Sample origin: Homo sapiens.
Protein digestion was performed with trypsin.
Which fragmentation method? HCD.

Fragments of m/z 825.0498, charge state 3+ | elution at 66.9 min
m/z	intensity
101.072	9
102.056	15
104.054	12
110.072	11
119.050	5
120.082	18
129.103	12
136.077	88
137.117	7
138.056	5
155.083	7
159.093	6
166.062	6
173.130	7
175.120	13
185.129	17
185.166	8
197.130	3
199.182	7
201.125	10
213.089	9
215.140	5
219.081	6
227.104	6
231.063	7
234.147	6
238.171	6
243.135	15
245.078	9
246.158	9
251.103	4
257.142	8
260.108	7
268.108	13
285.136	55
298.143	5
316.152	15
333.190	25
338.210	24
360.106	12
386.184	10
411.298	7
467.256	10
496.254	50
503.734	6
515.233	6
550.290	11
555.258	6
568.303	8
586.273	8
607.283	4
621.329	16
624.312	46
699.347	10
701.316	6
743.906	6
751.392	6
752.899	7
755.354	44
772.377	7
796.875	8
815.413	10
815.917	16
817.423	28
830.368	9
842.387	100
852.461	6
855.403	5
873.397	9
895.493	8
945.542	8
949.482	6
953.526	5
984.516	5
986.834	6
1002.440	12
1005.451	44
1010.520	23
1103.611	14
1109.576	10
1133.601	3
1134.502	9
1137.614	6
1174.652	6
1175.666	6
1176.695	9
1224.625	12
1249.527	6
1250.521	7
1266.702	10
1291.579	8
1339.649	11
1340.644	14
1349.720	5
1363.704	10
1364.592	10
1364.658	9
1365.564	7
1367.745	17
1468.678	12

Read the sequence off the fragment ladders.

From precursor m/z 825.0498 and charge 3+, the neutral mass comes to 2472.128 Da.

Series: y; read from: C-terminus; start: water plus a proton (19.018):
y1 175.120: +156.102 = R
y2 246.158: +71.038 = A
y3 333.190: +87.032 = S
y4 496.254: +163.064 = Y
y5 624.312: +128.058 = Q
y6 755.354: +131.042 = M
y7 842.387: +87.033 = S
y8 1005.451: +163.064 = Y
y9 1134.502: +129.051 = E
y10 1249.527: +115.025 = D
Delta mass, final y ion to intact peptide (MH+): 1223.61 = an unread stretch

b ladder from the N-terminus, baseline proton = 1.007:
b(n) 338.210: +337.203 = an unread stretch
b(n) 467.256: +129.046 = E
b(n) 568.303: +101.047 = T
b(n) 895.493: +327.190 = an unread stretch
b(n) 1010.520: +115.027 = D
b(n) 1224.625: +214.105 = maybe D + V; order not shown
b(n) 1339.649: +115.024 = D
b(n) 1468.678: +129.029 = E

What the steps support is <337.203>ET<327.190>D<214.105>DEYSMQYSAR; they leave the rest open.

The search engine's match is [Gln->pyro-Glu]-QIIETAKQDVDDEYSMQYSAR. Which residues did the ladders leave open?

[Gln->pyro-Glu]-QII accounts for the 337.203 gap (calc. 337.200).
AKQ accounts for the 327.190 gap (calc. 327.191).
VD accounts for the 214.105 gap (calc. 214.095).
The whole peptide comes to 2472.111 Da, against 2472.128 measured.

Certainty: 0.99
Matched peaks: 175.12 [y1+]; 246.16 [y2+]; 333.19 [y3+]; 496.25 [y4+]; 624.31 [y5+]; 755.35 [y6+]; 842.39 [y7+]; 1005.45 [y8+]; 1134.50 [y9+]; 1249.53 [y10+]; 338.21 [b3+]; 467.26 [b4+]; 568.30 [b5+]; 895.49 [b8+]; 1010.52 [b9+]; 1224.63 [b11+]; 1339.65 [b12+]; 1468.68 [b13+]; 607.28 [y5-NH3+]; 550.29 [b5-H2O+]; 621.33 [b6-H2O+]; 197.13 [a2+]; 215.14 [IE-CO internal]; 219.08 [SM internal]; 231.06 [DD internal]; 243.14 [IE internal]; 245.08 [DE internal]; 251.10 [YS internal]; 260.11 [MQ internal]; 360.11 [DDE internal]; 101.07 [immonium Q]; 102.06 [immonium E]; 104.05 [immonium M]; 136.08 [immonium Y]; 1250.52 [y10+ M+1]; 1340.64 [b12+ M+1]